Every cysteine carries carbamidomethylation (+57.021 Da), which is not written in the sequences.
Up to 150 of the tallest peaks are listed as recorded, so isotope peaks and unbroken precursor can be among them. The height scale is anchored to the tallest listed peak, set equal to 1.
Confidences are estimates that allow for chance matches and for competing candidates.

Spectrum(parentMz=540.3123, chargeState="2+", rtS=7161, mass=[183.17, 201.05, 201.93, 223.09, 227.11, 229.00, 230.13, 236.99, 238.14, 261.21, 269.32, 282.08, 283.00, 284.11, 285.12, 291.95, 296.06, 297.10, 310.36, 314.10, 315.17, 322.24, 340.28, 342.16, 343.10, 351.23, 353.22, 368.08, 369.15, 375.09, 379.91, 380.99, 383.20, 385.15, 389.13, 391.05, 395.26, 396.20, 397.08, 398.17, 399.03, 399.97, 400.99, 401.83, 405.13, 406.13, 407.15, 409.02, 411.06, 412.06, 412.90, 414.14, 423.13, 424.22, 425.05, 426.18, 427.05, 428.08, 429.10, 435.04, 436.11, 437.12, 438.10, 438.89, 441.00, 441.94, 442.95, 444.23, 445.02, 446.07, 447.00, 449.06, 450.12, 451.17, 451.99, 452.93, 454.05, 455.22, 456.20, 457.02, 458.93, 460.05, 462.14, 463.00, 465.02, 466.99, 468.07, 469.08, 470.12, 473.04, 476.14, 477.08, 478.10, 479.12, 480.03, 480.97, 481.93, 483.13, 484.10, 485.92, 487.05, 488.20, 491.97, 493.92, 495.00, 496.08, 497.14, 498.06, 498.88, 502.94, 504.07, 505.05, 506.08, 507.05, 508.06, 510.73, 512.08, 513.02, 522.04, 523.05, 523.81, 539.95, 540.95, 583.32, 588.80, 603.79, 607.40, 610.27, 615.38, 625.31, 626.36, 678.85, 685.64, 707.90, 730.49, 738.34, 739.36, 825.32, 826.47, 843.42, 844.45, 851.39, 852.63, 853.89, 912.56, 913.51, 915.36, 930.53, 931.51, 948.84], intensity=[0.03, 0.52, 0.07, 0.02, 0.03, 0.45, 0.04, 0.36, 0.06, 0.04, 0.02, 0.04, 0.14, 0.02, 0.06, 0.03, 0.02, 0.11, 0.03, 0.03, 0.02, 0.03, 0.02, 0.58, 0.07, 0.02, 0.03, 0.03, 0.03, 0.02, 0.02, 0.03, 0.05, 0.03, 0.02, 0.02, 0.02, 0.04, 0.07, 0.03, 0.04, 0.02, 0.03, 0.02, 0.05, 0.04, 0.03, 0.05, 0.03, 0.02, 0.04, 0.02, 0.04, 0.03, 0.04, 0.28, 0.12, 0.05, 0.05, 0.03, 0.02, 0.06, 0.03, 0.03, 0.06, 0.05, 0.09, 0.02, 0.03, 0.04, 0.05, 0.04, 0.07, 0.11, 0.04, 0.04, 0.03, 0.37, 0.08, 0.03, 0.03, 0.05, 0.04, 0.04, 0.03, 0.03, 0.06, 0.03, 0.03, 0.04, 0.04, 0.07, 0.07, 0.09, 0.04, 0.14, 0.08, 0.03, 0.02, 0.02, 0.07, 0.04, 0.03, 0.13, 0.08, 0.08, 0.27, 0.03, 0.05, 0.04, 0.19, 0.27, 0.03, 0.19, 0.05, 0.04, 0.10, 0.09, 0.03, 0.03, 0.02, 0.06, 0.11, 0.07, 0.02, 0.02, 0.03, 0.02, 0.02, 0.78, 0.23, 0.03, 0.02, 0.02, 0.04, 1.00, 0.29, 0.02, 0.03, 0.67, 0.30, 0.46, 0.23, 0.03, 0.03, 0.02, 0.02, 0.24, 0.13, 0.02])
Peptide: DLLLKFISM
Chance of being right: 0.99
Theoretical neutral mass: 1078.6097 Da | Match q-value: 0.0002 | From protein: Extragenic suppressor of kinetochore protein 1 (ekc1, O74511) | Protein positions: 177-185 | Protein's organism: Schizosaccharomyces pombe | Neutral mass: 1078.610 Da
Explained peaks:
201.05 → a2
229.00 → b2
236.99 → y2
314.10 → a3
342.16 → b3
426.18 → y7²⁺
455.22 → b4
456.20 → b4 iso1
479.12 → y4-H2O
480.03 → y4-H2O iso1
497.14 → y4
498.06 → y4 iso1
583.32 → b5
625.31 → y5
626.36 → y5 iso1
738.34 → y6
739.36 → y6 iso1
826.47 → b7-NH3
843.42 → b7
844.45 → b7 iso1
851.39 → y7
930.53 → b8
931.51 → b8 iso1

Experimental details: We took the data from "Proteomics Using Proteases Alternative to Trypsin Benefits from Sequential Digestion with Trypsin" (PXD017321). Species: Schizosaccharomyces pombe OY26. Sample details: strain: oy26; material: whole cell lysate; extract: in-gel digest with AspN. Proteins were digested with Asp-N. Fragmentation was carried out by CID, with LTQ Orbitrap Elite as the instrument. MS2 resolution: low (0.5 m/z tolerance).